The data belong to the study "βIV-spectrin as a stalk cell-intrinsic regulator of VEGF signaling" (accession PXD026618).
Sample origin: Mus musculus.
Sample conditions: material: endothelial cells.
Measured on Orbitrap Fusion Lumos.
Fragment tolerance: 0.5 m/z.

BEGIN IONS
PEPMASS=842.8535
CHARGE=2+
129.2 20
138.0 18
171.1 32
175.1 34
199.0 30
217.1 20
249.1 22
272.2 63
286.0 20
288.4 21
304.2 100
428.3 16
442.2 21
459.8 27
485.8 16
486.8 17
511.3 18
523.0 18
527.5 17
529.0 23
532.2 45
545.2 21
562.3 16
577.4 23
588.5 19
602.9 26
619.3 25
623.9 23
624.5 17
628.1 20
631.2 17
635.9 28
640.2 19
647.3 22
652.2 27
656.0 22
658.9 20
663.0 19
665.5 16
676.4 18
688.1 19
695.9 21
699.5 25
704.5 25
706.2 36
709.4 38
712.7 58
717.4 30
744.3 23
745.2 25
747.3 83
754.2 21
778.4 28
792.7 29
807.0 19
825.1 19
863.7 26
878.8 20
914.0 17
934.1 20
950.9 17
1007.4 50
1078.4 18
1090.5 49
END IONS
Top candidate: TPSSGTM(ox)SSADDLDER
Confidence: very strong, 99%
Not ruled out: none
Modifications: oxidation on M7
Molecular formula: C64H105N19O32S
Theoretical neutral mass: 1683.6894 Da
Error: +1.8 ppm
Share of listed intensity explained: 24%
Cleavages seen: 6 of 15
Species: Mus musculus
Explained peaks: [(171.1, "a2"), (175.1, "y1"), (199.0, "b2"), (304.2, "y2"), (532.2, "y4"), (647.3, "y5"), (744.3, "y6-H2O or y14²⁺"), (747.3, "b8-H2O"), (1007.4, "y9")]